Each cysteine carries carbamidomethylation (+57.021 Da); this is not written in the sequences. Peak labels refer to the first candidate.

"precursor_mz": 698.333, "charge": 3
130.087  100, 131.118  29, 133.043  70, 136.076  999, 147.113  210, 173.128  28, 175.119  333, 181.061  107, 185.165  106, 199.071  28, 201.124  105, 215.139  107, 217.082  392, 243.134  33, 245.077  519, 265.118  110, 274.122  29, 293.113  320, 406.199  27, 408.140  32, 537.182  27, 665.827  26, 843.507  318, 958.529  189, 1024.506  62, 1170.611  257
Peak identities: 147.11: y1; 843.51: y7; 958.53: y8; 1170.61: y10; 665.83: y11²⁺; 245.08: b2; 408.14: b3; 537.18: b4; 130.09: y1-NH3; 217.08: a2; 215.14: EL-CO internal; 243.13: EL internal; 265.12: EY-CO internal; 274.12: LC internal; 293.11: EY internal; 406.20: YEL internal; 133.04: immonium C(cam); 136.08: immonium Y
Possible sequences:
1. DEYELLCPDN(+0.98)TRKPVDK (prob. 98%)
Mods: deamidation on N10
Molecular formula: C89H141N23O33S
Intensity explained: 83%
From protein: Lactotransferrin (LTF, P02788)
Position in protein: 244-260
Precursor neutral mass: 2091.977 Da
Residues whose order the peaks leave open: D1-E2, P8-D9, T11-D16

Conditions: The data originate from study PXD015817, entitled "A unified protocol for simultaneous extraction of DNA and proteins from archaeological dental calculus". The origin of the sample is Homo sapiens. Experimental condition: material: archaeological dental calculus. Protein cleavage by trypsin. Acquisition instrument: Q Exactive.